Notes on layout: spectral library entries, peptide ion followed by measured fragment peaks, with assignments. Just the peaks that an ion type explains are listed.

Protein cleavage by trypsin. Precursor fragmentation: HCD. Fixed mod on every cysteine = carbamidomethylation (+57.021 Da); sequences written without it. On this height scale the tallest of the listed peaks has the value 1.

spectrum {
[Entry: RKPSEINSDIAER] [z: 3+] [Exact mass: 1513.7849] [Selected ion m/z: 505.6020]
	175.119=0.58 "y1+"
	375.198=0.52 "y3+"
	488.285=1.00 "y4+"
	570.335=0.27 "a5+"
	598.328=0.74 "b5+"
	603.312=0.55 "y5+"
	690.342=0.79 "y6+"
	711.413=0.19 "b6+"
	787.364=0.28 "y7-NH3+"
	804.387=0.81 "y7+"
}
Reliability: 99%

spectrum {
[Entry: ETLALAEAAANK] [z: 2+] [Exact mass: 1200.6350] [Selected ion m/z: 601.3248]
	129.102=1.00 "y1-H2O+"
	130.087=0.35 "y1-NH3+"
	147.113=0.52 "y1+"
	201.088=0.12 "int. AE"
	213.087=0.30 "b2-H2O+"
	231.098=0.17 "b2+"
	261.157=0.15 "y2+"
	272.125=0.17 "int. AEA"
	326.170=0.50 "b3-H2O+"
	332.190=0.16 "y3+"
	397.205=0.23 "b4-H2O+"
	403.229=0.13 "y4+"
	474.265=0.15 "y5+"
	603.313=0.27 "y6+"
	674.347=0.43 "y7+"
	787.435=0.31 "y8+"
	858.471=0.35 "y9+"
}
Reliability: 99%

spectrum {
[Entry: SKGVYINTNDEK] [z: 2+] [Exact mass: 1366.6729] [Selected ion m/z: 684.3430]
	216.135=0.37 "b2+"
	505.226=0.32 "y4+"
	606.271=0.29 "y5+"
	720.316=0.57 "y6+"
	833.398=0.71 "y7+"
	996.465=1.00 "y8+"
	1152.543=0.89 "y10+"
}
Reliability: 99%